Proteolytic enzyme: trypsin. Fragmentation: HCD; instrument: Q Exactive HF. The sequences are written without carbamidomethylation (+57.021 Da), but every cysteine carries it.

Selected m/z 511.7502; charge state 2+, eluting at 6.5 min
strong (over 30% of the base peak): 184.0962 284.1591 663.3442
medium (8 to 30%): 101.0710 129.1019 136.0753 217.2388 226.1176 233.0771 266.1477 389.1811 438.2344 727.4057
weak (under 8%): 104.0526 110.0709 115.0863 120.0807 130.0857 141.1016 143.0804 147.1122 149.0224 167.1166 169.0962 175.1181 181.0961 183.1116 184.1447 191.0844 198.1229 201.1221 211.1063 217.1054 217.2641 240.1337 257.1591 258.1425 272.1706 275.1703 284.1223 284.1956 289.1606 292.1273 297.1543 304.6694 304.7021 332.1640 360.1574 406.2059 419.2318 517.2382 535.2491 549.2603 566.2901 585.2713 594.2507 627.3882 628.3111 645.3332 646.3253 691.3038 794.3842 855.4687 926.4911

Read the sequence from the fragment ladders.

The neutral mass of the precursor (m/z 511.7502, 2+) is 1021.486 Da.

Start at 19.018 (water plus a proton) and follow the y series from the C-terminus:
y1 147.1122: +128.0944 = K
y2 275.1703: +128.0581 = Q
y3 438.2344: +163.0641 = Y
y4 566.2901: +128.0557 = Q
y5 663.3442: +97.0541 = P
y6 794.3842: +131.0400 = M
What is left from the last y ion to MH+: 228.11 = a gap that may be D + L/I, or E + V, or M + P (this step gives no order)

b series, reading in from the N-terminus, initial value a proton (1.007):
b? 360.1574: +359.1501 = an unassigned stretch
b? 585.2713: +225.1139 = a gap that may be P + Q (this step gives no order)
From the end of the b ladder to the whole peptide (MH+, less water): 419.21 = an unassigned stretch

From these steps alone: [228.11 Da]MPQYQK.

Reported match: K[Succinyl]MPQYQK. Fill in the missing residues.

228.11: K[Succinyl], 228.111 by calculation
Total: 1021.490 Da calculated, 1021.486 Da from the precursor.

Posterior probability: 0.99
Annotation: 101.0710 (Imm-Q) | 104.0526 (Imm-M) | 129.1019 (y1-H2O) | 130.0857 (y1-NH3) | 136.0753 (Imm-Y) | 147.1122 (y1) | 201.1221 (a1) | 257.1591 (y2-H2O) | 258.1425 (y2-NH3) | 275.1703 (y2) | 332.1640 (a2) | 360.1574 (b2) | 389.1811 (y6-NH3++) | 438.2344 (y3) | 517.2382 (internal PQYQ) | 549.2603 (y4-NH3) | 566.2901 (y4) | 585.2713 (b4) | 663.3442 (y5) | 794.3842 (y6)